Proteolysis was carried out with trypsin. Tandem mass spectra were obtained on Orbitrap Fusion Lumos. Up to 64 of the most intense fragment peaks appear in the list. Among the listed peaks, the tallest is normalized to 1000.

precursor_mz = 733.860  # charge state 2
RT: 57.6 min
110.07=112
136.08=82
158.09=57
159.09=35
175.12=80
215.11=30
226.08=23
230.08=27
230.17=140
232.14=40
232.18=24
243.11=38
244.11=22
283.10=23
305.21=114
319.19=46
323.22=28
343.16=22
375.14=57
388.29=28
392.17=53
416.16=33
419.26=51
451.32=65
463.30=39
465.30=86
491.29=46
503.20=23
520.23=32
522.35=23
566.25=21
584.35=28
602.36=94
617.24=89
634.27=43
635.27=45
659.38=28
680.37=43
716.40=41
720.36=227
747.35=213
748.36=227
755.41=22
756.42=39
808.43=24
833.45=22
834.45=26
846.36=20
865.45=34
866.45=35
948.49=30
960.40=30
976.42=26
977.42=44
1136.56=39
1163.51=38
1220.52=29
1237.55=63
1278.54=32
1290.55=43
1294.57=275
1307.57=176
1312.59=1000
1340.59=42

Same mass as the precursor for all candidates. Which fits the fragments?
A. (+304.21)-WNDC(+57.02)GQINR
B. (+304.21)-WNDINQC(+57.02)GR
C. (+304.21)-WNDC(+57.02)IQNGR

Best fit: B

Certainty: very high
Peak labels:
175.12	y1
232.14	y2
392.17	y3
520.23	y4
634.27	y5
747.35	y6
976.42	y8
491.29	b1
720.36	b3
833.45	b4
158.09	y1-NH3
215.11	y2-NH3
375.14	y3-NH3
503.20	y4-NH3
617.24	y5-NH3
463.30	a1
343.16	internal NDI
159.09	imm W
305.21	whole tag